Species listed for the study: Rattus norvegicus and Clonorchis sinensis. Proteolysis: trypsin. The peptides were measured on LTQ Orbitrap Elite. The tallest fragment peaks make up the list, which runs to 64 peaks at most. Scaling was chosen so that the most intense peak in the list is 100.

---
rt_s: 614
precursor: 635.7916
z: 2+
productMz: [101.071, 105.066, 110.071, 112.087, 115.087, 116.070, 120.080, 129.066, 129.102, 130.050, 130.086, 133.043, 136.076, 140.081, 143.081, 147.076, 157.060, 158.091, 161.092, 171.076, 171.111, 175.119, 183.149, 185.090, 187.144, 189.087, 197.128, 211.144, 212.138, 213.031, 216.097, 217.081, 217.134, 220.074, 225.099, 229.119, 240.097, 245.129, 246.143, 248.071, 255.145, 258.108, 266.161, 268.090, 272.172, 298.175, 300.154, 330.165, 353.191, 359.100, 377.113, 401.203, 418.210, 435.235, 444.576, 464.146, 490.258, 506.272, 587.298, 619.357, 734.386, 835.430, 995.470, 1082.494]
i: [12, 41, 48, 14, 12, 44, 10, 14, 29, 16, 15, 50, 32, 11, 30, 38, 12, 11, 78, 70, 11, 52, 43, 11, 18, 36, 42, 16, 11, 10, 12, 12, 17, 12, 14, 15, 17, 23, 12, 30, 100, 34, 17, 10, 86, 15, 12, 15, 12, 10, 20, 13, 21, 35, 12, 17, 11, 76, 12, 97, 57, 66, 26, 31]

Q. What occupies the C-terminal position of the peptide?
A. R (arginine).

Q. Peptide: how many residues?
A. It contains 11 residues.

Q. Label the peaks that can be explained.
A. 112.09 = R-NH3 immonium, 133.04 = C(cam) immonium, 136.08 = Y immonium, 158.09 = y1-NH3, 161.09 = a2, 171.08 = b2-H2O, 175.12 = y1, 189.09 = b2, 217.08 = internal TD, 220.07 = internal SC[Carbamidomethyl]-CO, 229.12 = internal DI, 248.07 = internal SC[Carbamidomethyl], 255.15 = y2-NH3, 258.11 = b3-H2O, 272.17 = y2, 300.15 = internal DIA, 330.17 = internal TDI, 359.10 = internal C[Carbamidomethyl]TD-H2O, 377.11 = internal C[Carbamidomethyl]TD, 401.20 = internal TDIA, 418.21 = y3-NH3, 435.24 = y3, 464.15 = internal SC[Carbamidomethyl]TD, 506.27 = y4, 619.36 = y5, 734.39 = y6, 835.43 = y7, 995.47 = y8, 1082.49 = y9

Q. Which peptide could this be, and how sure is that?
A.
* TSSC[Carbamidomethyl]TDIAYPR (0.99)